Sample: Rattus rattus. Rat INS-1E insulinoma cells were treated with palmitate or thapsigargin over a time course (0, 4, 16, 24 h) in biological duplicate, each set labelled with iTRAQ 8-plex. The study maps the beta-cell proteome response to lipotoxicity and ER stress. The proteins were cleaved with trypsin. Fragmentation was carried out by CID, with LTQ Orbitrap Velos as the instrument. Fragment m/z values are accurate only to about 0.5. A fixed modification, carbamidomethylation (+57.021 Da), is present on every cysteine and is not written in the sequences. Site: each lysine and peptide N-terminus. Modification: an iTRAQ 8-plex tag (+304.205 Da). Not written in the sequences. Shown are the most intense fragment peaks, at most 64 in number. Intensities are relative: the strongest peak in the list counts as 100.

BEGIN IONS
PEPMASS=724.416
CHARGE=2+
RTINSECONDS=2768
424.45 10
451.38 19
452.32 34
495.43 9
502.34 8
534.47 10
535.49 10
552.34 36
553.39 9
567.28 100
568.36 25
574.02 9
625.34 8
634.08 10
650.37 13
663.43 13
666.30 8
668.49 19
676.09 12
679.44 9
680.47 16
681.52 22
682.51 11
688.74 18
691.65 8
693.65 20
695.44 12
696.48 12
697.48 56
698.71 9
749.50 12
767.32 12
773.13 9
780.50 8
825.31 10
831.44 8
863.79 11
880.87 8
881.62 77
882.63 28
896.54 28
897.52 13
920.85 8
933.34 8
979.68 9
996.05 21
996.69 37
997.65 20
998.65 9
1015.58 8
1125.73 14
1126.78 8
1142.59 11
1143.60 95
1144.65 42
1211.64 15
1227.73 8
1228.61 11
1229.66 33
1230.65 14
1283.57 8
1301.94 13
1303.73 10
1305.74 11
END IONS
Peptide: FDTVETK [99%]
Modified residues: only the fixed ones
Calculated mass: 1446.8180 Da
Matched intensity: 44%
Cleavages seen: 6 of 6
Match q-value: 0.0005
Observed mass: 1446.817 Da
Stretches of unproven order: none
Peak assignments: 424.45 -> a1 | 451.38 -> y1 | 452.32 -> b1 | 534.47 -> y2-H2O | 552.34 -> y2 | 553.39 -> y2 13C | 567.28 -> b2 | 568.36 -> b2 13C | 650.37 -> b3-H2O | 663.43 -> y3-H2O | 668.49 -> b3 | 681.52 -> y3 | 682.51 -> y3 13C | 749.50 -> b4-H2O | 780.50 -> y4 | 881.62 -> y5 | 882.63 -> y5 13C | 896.54 -> b5 | 897.52 -> b5 13C | 996.69 -> y6